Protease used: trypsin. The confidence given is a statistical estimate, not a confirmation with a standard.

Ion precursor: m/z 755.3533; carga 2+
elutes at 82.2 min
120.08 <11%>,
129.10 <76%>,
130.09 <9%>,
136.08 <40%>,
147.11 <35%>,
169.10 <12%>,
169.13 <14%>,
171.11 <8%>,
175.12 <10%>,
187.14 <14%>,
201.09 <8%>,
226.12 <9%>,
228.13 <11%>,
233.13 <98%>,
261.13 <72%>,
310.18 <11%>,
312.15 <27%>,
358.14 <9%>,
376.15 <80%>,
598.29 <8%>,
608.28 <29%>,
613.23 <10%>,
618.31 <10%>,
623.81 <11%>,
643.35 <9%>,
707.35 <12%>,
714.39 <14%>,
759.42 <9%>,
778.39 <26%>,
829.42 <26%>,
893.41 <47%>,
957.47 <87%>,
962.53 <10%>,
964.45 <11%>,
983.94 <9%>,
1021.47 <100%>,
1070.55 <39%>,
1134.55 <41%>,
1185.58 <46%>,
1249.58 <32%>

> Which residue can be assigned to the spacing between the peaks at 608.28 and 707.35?
The gap amounts to 99.07; the matching residue is valine (V) at residue mass 99.07.

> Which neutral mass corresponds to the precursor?
(m/z − 1.00728) × 2 = 1508.692 Da.

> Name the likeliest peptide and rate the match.
M(ox)LDLGADAVQM(ox)GTR
Conf.: 0.99

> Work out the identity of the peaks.
y1 (175.12), y5 (608.28), y6 (707.35), y7 (778.39), y8 (893.41), y9 (964.45), y10 (1021.47), y11 (1134.55), y12 (1249.58), b2 (261.13), b3 (376.15), y6-CH4SO (643.35), y7-CH4SO (714.39), y8-CH4SO (829.42), y10-CH4SO (957.47), y11-CH4SO (1070.55), y12-CH4SO (1185.58), b3-CH4SO (312.15), b3-H2O (358.14), a2 (233.13), int(LG) (171.11), int(VQ) (228.13)